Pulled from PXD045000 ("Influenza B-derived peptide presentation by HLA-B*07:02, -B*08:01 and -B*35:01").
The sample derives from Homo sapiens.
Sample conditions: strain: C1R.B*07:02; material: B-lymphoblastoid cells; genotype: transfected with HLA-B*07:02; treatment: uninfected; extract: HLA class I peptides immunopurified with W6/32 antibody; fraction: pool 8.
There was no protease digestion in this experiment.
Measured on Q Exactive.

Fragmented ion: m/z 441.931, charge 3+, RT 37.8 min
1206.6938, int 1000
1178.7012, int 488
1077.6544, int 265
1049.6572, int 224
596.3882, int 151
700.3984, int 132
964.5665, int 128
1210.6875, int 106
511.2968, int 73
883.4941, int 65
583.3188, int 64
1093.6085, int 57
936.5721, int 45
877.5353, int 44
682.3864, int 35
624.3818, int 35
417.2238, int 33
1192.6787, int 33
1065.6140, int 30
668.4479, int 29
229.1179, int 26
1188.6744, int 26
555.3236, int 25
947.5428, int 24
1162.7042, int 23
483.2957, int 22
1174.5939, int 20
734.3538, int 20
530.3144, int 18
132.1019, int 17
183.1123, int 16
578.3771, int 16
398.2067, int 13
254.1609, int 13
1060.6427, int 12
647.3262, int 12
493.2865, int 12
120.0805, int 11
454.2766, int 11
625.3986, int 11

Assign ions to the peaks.
y2-18 229.1179, int PR 254.1609, int SIPR 454.2766, b5-18 493.2865, b5 511.2968, int PRSLE 583.3188, a6 596.3882, b6 624.3818, y6-18 682.3864, y6 700.3984, b8 877.5353, y8-17 883.4941, a9 936.5721, b9-17 947.5428, b9 964.5665, a10 1049.6572, b10 1077.6544, a11 1178.7012, b11-18 1188.6744, y11-18 1192.6787, b11 1206.6938, y11 1210.6875

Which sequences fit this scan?
LPRGSIPRSLEV
Conf.: confident, 99%

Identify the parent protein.
DNA replication licensing factor MCM6 (MCM6, Q14566), residues 215 to 226.

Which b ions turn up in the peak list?
b5, b6, b8, b9, b10 and b11.

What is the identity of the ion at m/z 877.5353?
The peak at m/z 877.5353 belongs to b8, i.e. the first 8 residues (LPRGSIPR), charge 1+.